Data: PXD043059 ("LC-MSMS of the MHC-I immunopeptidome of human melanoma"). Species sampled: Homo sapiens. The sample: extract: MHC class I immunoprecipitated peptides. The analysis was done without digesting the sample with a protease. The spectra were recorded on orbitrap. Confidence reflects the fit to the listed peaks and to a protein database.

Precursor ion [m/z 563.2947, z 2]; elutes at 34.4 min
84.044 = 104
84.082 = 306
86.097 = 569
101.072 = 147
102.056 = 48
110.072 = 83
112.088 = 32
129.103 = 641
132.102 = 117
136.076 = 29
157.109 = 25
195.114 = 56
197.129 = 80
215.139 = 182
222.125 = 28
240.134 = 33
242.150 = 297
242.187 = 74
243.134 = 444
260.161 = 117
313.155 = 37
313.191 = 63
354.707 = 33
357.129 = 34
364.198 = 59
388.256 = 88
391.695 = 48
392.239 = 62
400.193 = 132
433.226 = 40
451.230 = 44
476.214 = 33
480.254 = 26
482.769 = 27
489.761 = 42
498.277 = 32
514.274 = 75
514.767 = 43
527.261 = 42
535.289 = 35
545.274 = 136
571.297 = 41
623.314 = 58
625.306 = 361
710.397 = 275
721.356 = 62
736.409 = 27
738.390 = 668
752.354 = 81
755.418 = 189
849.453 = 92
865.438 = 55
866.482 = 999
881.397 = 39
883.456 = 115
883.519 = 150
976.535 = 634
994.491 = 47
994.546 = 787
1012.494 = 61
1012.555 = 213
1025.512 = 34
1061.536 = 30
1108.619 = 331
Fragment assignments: {"y1 +I": 132.102, "y7": 883.456, "y8 +E": 1012.494, "b2 +IE": 243.134, "b6": 736.409, "b7 +E": 865.438, "b7(2+)": 433.226, "b8 +E": 994.491, "a2": 215.139, "imm E-18": 84.044, "imm K-17": 84.082, "imm L/I": 86.097, "imm E": 102.056, "imm H": 110.072}
Candidate: IEKEHVEEI (90%)
Molecular formula: C49H80N12O18
Theoretical neutral mass: 1124.5714 Da
From protein: RuvB-like 1 (RUVBL1, Q9Y265)
Protein positions: 425-433
Species: Homo sapiens
Order not shown by the fragments: K3-V6